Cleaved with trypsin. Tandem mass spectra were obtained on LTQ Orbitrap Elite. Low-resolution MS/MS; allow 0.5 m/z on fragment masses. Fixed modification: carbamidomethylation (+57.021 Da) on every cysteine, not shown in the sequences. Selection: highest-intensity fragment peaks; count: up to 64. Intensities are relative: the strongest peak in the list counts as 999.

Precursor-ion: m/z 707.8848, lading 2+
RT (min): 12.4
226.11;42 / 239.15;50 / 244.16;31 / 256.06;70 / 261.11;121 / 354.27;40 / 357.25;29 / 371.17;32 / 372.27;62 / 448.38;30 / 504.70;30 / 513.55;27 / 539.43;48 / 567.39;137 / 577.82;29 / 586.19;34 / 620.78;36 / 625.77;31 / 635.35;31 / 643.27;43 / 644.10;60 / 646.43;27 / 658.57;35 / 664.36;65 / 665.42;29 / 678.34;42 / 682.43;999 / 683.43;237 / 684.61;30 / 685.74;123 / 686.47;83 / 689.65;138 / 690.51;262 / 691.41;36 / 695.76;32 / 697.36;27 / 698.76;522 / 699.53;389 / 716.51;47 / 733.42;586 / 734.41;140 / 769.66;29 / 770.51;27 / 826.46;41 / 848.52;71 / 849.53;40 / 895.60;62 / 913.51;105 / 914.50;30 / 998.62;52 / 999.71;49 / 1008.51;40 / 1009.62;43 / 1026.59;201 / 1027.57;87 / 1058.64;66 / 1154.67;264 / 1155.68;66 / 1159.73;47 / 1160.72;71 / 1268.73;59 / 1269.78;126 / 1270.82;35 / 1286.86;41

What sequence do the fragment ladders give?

The uncharged mass of the precursor at m/z 707.8848 (2+) is 1413.755 Da.

y ions: C-terminus first, starting mass water plus a proton (19.018):
y2 261.11: +242.09 = a gap that fits E + L/I, or K/Q + N (order open)
y 646.43: +385.32 = residues left unassigned
y 733.42: +86.99 = S
y 848.52: +115.10 = D
y 1058.64: +210.12 = a gap that fits L/I + P (order open)
y 1159.73: +101.09 = T
Delta mass, final y ion to intact peptide (MH+): 255.03 = a gap that fits R + V (order open)

b ions read from the N-terminal end; the starting point is a proton (1.007):
b 357.25: +356.24 = residues left unassigned
b 567.39: +210.14 = a gap that fits L/I + P (order open)
b 682.43: +115.04 = D
b 826.46: +144.03 = a gap that fits G + S (order open)
b 913.51: +87.05 = S
b 1026.59: +113.08 = L/I
b 1154.67: +128.08 = K/Q
b 1268.73: +114.06 = N
(MH+ - H2O) less the final b ion: 128.02 = K/Q

The complement of y 646.43 lies 57.12 from b 826.46: G

These singly charged ions give only part of the sequence: <gap 255.03>T<gap 210.14>DSGSL(K/Q)N(K/Q). Each L may be isoleucine.

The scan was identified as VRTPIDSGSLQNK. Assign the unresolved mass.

The gap of 255.03 is VR, calculated 255.170.
The gap of 210.14 is PI, calculated 210.137.
The whole peptide comes to 1413.758 Da, against 1413.755 measured.

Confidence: 0.99
Interpreted peaks: 239.15 [b2-NH3] | 244.16 [y2-NH3] | 261.11 [y2] | 357.25 [b3] | 371.17 [y3-H2O] | 372.27 [y3-NH3] | 539.43 [a5] | 567.39 [b5] | 646.43 [y6] | 658.57 [y12++] | 664.36 [b6-H2O] | 682.43 [b6] | 683.43 [b6 isotope] | 698.76 [precursor-H2O++] | 733.42 [y7] | 734.41 [y7 isotope] | 826.46 [b8] | 848.52 [y8] | 849.53 [y8 isotope] | 895.60 [b9-H2O] | 913.51 [b9] | 914.50 [b9 isotope] | 998.62 [a10] | 1008.51 [b10-H2O] | 1009.62 [b10-NH3] | 1026.59 [b10] | 1027.57 [b10 isotope] | 1058.64 [y10] | 1154.67 [b11] | 1155.68 [b11 isotope] | 1159.73 [y11] | 1268.73 [b12]